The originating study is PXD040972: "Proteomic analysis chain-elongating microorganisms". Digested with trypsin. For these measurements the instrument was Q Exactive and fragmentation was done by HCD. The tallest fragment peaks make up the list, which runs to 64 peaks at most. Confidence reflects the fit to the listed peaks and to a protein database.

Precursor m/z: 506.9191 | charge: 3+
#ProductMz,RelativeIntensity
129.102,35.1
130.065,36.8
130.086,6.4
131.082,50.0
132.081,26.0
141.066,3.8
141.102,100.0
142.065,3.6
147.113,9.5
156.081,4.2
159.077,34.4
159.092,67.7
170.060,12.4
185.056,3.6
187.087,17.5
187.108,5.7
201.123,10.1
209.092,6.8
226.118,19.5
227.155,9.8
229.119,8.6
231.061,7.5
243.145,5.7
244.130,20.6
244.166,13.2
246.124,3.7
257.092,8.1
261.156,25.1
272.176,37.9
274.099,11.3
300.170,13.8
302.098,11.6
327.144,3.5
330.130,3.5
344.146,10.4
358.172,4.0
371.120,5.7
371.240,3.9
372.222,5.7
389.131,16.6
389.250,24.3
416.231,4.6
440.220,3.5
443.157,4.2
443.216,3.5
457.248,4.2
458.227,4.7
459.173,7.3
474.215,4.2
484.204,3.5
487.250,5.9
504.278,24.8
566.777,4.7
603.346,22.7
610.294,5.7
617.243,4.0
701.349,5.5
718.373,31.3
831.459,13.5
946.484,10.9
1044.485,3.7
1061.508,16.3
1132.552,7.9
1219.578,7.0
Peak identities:
- y1 +K, 147.113
- y2 +N, 261.156
- y2++, 131.082
- y3 +K, 389.250
- y4 +D, 504.278
- y5 +V, 603.346
- y6 +D, 718.373
- y7 +L, 831.459
- y7++, 416.231
- y8 +D, 946.484
- y9 +D, 1061.508
- y10 +A, 1132.552
- y10++, 566.777
- y11 +S, 1219.578
- y11++, 610.294
- b2 +IW, 300.170
- y1-H2O, 129.102
- y1-NH3, 130.086
- y2-H2O, 243.145
- y2-NH3, 244.130
- y3-H2O, 371.240
- y3-NH3, 372.222
- y4-NH3, 487.250
- y6-NH3, 701.349
- y9-NH3, 1044.485
- a2, 272.176
- internal SA-H2O, 141.066
- internal SA, 159.077
- internal DL-CO, 201.123
- internal DL, 229.119
- internal DD, 231.061
- internal ADD, 302.098
- internal DVD, 330.130
- internal DDL, 344.146
- internal DKN, 358.172
- internal SADD, 389.131
- internal DLDV, 443.216
- internal DVDK, 458.227
- internal DDLD, 459.173
- Imm-W, 159.092
Best candidate: IWSADDLDVDKNK - 98%
Modifications: none; Elemental formula: C66H103N17O24; Error: -0.5 ppm; Cleavages seen: 11 of 12